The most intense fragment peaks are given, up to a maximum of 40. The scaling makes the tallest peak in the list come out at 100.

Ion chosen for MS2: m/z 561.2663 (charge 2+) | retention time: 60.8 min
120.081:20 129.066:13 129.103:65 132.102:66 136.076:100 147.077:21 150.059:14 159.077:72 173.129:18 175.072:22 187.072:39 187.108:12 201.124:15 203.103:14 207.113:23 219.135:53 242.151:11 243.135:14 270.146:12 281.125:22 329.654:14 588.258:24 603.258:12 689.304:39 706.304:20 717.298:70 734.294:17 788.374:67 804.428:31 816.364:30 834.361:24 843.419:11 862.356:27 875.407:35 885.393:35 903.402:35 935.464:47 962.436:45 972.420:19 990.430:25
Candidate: DAMNREVSSL, confident, 99%
Modified residues: none; Formula: C44H76N14O18S; Monoisotopic mass: 1120.5183 Da; Explained intensity: 64%; Species: Homo sapiens; Observed mass: 1120.518 Da; Order taken from the database: D1-A2, N4-R5
Annotated peaks:
132.102  y1
219.135  y2
804.428  y7
935.464  y8
187.072  b2
588.258  b5
717.298  b6
816.364  b7
903.402  b8
990.430  b9
201.124  y2-H2O
885.393  b8-H2O
972.420  b9-H2O
159.077  a2
689.304  a6
788.374  a7
875.407  a8
962.436  a9
147.077  internal-SS-CO
175.072  internal-SS
187.108  internal-VS

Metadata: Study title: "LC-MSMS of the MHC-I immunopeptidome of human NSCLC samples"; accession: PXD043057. The sample comes from Homo sapiens. Sample conditions: material: lung tumor tissue; clinical group: non-small cell lung carcinoma; extract: MHC class I immunoprecipitation (W6/32), eluted peptides. Proteolytic digestion was not part of the sample preparation. Note that the instrument was orbitrap.